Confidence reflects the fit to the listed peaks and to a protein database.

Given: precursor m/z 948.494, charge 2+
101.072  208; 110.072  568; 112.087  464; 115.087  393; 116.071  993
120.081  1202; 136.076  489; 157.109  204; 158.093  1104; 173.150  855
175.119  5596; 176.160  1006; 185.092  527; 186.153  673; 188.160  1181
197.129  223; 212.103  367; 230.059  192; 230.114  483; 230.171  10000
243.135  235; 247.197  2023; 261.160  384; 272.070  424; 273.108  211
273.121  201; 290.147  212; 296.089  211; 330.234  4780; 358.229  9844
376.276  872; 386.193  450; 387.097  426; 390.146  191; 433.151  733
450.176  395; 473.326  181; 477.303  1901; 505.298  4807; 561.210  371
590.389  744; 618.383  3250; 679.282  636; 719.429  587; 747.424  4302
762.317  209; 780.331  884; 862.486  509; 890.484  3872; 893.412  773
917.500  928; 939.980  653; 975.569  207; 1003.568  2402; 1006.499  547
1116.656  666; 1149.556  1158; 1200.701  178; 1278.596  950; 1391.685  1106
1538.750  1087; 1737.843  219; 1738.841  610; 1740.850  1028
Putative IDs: {"[TMT6plex]-QFLEE[Methyl]LLTTQC[Carbamidomethyl]DR": "90%"}
Modified residues: a TMT 6/10/11-plex tag on the N-terminus, methylation on E5 and carbamidomethylation on C11
Bond coverage: 11 of 12
Peak labels: 175.119: y1, 290.147: y2, 450.176: y3, 679.282: y5, 780.331: y6, 893.412: y7, 1006.499: y8, 1149.556: y9, 1278.596: y10, 1391.685: y11, 1538.750: y12, 358.229: b1, 505.298: b2, 618.383: b3, 747.424: b4, 890.484: b5, 1003.568: b6, 1116.656: b7, 157.109: y1-18, 158.093: y1-17, 273.121: y2-17, 433.151: y3-17, 561.210: y4-17, 762.317: y6-18, 330.234: a1, 477.303: a2, 590.389: a3, 719.429: a4, 862.486: a5, 975.569: a6, 939.980: prec-17(2+), 212.103: int TQ-18, 230.114: int TQ, 243.135: int LE, 261.160: int FL, 273.108: int EE[Methyl], 386.193: int LEE[Methyl], 390.146: int TQC[Carbamidomethyl], 101.072: immonium Q, 112.087: immonium R-17, 120.081: immonium F, 230.171: tag ion

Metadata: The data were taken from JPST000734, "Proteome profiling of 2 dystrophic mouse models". Species sampled: Mus musculus. Sample details: strain: C57BL/6 background; material: tibialis anterior muscle; health: mixed: healthy and Duchenne muscular dystrophy models; multiplexed genotypes: wild type, mdx, mdx52 (3 mice each); fraction: IEF fraction 49. The digesting enzyme was trypsin. Note that the data were acquired on Q Exactive with HCD fragmentation.